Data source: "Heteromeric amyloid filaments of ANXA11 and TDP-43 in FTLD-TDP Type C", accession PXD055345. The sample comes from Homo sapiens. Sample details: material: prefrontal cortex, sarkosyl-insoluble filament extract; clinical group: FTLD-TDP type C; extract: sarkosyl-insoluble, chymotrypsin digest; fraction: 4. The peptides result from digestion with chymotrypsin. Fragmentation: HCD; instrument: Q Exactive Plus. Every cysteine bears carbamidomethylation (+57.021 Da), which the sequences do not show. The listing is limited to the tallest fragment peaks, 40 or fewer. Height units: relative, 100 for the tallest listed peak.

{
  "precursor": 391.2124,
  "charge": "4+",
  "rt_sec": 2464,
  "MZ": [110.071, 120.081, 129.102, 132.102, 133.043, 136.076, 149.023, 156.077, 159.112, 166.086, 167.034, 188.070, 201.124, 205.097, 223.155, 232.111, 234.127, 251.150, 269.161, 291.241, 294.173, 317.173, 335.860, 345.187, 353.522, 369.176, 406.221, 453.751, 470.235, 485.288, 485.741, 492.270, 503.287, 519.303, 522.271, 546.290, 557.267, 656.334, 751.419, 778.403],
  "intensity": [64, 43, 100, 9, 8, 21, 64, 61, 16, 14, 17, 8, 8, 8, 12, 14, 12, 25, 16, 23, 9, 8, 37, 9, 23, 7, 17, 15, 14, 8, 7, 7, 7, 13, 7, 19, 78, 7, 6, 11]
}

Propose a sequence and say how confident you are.
  STRPDVKCVIHIH	0.99

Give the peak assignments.
110.071 immonium H, 133.043 immonium C(cam), 136.076 y3+++, 156.077 y1+, 251.150 y2-H2O+, 269.161 y2+, 335.860 y8+++, 345.187 b3+, 406.221 y3+, 453.751 y7++, 470.235 TRPD internal, 492.270 y12+++, 503.287 y8++, 519.303 y4+, 522.271 b9++, 557.267 b5+, 656.334 b6+, 778.403 y6+